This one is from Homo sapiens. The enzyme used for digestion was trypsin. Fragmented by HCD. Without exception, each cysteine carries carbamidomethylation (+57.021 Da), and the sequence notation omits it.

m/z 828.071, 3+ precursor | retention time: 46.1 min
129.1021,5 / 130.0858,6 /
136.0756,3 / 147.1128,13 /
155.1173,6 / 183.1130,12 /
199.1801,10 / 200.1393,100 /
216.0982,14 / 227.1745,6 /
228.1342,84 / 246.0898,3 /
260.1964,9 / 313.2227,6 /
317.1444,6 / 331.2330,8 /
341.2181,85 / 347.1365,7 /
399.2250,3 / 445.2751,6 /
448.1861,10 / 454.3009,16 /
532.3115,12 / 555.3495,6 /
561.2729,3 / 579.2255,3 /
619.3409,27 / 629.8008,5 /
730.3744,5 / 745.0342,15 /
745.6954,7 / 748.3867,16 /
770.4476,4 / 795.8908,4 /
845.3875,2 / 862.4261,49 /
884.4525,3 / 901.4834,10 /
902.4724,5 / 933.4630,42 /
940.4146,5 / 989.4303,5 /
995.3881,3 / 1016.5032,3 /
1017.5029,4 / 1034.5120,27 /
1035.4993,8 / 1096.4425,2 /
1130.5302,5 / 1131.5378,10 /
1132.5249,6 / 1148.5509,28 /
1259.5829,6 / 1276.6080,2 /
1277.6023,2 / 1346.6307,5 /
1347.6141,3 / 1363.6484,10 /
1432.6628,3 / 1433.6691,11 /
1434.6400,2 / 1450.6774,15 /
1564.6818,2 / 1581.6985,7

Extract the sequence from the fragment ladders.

Precursor record: m/z 828.071 | charge 3+ | neutral mass 2481.191 Da.

With water plus a proton (19.018) as the starting point, the y ladder from the C-terminus reads:
y1 147.1128: +128.0950 = K
y2 260.1964: +113.0836 = L/I
y3 331.2330: +71.0366 = A
y4 445.2751: +114.0421 = N
y5 532.3115: +87.0364 = S
y6 619.3409: +87.0294 = S
y7 748.3867: +129.0458 = E
y8 862.4261: +114.0394 = N
y9 933.4630: +71.0369 = A
y10 1034.5120: +101.0490 = T
y11 1148.5509: +114.0389 = N
y12 1276.6080: +128.0571 = Q
y13 1363.6484: +87.0404 = S
y14 1450.6774: +87.0290 = S
y15 1581.6985: +131.0211 = M
How far from the last y ion to MH+? 900.50 = an unread stretch

Reading the b ions from the N-terminus, with a proton (1.007) as the start:
b2 228.1342: +227.1269 = a gap (could be A + R, or L/I + N, or Q + V, in either order)
b3 341.2181: +113.0839 = L/I
b4 454.3009: +113.0828 = L/I
b5 555.3495: +101.0486 = T
b7 770.4476: +215.0981 = a gap (could be N + T, or Q + S, in either order)
b8 901.4834: +131.0358 = M

So far the sequence reads [gap 227.1269]LLT[gap 215.0981]MMSSQNTANESSNALK, with masses in place of the unread parts. Read L as L or I.

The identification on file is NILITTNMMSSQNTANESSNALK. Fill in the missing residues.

- NI: calculated 227.127, observed 227.1269
- TN: calculated 215.091, observed 215.0981
Its calculated mass is 2481.184 Da, and the precursor gives 2481.191.

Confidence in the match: 99%
Fragment ions: 129.1021 (y1-H2O), 130.0858 (y1-NH3), 147.1128 (y1), 199.1801 (internal IL-CO), 200.1393 (a2), 216.0982 (internal TN), 227.1745 (internal IL), 228.1342 (b2), 246.0898 (internal NM), 260.1964 (y2), 313.2227 (a3), 317.1444 (internal TTN), 331.2330 (y3), 341.2181 (b3), 347.1365 (internal TNM), 445.2751 (y4), 448.1861 (internal TTNM), 454.3009 (b4), 532.3115 (y5), 555.3495 (b5), 619.3409 (y6), 629.8008 (y12-H2O^2), 730.3744 (y7-H2O), 748.3867 (y7), 770.4476 (b7), 845.3875 (y8-NH3), 862.4261 (y8), 884.4525 (b8-NH3), 901.4834 (b8), 933.4630 (y9), 1016.5032 (y10-H2O), 1034.5120 (y10), 1130.5302 (y11-H2O), 1131.5378 (y11-NH3), 1148.5509 (y11), 1259.5829 (y12-NH3), 1276.6080 (y12), 1277.6023 (y12+i), 1346.6307 (y13-NH3), 1363.6484 (y13), 1432.6628 (y14-H2O), 1433.6691 (y14-NH3), 1450.6774 (y14), 1564.6818 (y15-NH3), 1581.6985 (y15)